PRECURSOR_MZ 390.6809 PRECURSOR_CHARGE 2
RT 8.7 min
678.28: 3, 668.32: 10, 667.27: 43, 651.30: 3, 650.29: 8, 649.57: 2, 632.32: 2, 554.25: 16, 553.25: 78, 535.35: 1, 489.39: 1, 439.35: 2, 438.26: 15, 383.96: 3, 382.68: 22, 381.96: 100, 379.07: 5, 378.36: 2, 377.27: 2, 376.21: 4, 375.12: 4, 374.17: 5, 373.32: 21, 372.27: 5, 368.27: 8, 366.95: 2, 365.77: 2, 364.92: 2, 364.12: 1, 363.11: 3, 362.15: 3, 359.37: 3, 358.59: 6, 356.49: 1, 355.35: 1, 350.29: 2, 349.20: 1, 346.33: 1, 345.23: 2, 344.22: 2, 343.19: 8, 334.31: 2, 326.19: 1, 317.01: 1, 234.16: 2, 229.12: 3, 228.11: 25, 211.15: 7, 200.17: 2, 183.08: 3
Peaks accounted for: 234.16 -> y2 +SK | 438.26 -> y4 +GM(ox) | 553.25 -> y5 +D | 667.27 -> y6 +N | 228.11 -> b2 +IN | 343.19 -> b3 +D | 650.29 -> y6-NH3 | 211.15 -> b2-NH3 | 381.96 -> p-H2O²⁺ | 439.35 -> y4+i | 554.25 -> y5+i | 651.30 -> y6-NH3+i | 668.32 -> y6+i
Interpretation: INDGM(ox)SK
Probability correct: 0.98
Other possibilities: none close
Mods: oxidation on M5; Formula: C30H53N9O13S; Calculated monoisotopic mass: 779.3484 Da; Mass error: -1.4 ppm; Explained intensity: 70%; Bonds covered: 4 of 6; Precursor neutral mass: 779.347 Da

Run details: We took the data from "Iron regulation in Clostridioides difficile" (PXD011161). In terms of species, the sample is from Clostridioides difficile 050-P50-2011. Conditions of this sample: material: cells (cytoplasmic proteome); genotype: wild type; treatment: high iron; dose: 15 µM iron; time: exponential growth phase; medium: Clostridium difficile minimal medium (CDMM). Digestion: trypsin. Instrument = LTQ Orbitrap Elite; fragmentation = CID. MS2 resolution: low (0.5 m/z tolerance).